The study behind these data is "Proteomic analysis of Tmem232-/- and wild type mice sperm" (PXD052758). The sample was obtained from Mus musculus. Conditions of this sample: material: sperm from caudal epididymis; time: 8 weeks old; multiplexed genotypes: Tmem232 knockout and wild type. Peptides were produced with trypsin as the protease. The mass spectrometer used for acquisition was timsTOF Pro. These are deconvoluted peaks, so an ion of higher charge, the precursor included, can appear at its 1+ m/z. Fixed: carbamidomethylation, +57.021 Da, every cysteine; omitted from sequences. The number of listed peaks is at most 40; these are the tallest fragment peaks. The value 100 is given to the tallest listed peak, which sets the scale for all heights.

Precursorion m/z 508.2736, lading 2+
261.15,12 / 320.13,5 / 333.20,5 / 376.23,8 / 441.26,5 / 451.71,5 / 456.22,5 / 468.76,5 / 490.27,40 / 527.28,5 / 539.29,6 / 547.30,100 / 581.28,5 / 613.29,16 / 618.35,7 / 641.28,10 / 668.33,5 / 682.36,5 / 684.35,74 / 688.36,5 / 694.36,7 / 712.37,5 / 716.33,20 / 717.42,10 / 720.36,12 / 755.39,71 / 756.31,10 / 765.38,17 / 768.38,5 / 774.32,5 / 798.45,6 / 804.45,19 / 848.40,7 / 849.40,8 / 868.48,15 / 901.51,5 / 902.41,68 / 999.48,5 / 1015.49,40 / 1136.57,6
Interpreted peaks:
* 490.27 = y4
* 547.30 = y5
* 684.35 = y6
* 755.39 = y7
* 868.48 = y8
* 694.36 = b7
Candidate peptides: {"FLAHGPAFR": "99%"}
Elemental formula: C49H70N14O10 | Monoisotopic mass: 1014.5399 Da | Precursor mass error: -7.2 ppm | Matched intensity: 46% | Backbone bonds with an ion: 6 of 8 | Organism: Mus musculus | Precursor neutral mass: 1014.533 Da | Cleavage: one end was not made by the enzyme | Order taken from the database: P6-A7, F8-R9